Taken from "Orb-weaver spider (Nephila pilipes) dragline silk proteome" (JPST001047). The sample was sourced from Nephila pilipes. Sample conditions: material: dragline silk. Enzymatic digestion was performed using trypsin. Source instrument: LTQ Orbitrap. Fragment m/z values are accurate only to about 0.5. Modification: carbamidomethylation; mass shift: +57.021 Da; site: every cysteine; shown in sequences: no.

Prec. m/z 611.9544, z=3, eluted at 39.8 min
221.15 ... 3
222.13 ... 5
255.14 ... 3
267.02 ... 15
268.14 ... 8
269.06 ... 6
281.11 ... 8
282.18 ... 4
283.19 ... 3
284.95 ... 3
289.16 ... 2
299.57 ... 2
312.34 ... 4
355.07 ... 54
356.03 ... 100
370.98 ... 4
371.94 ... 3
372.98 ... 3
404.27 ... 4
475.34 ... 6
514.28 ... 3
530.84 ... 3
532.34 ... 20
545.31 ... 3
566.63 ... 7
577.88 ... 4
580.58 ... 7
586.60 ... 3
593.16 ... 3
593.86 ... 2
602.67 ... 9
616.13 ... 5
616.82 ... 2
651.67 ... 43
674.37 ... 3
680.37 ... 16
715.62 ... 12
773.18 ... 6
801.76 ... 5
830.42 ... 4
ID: unknown
Neutral mass: 1832.841 Da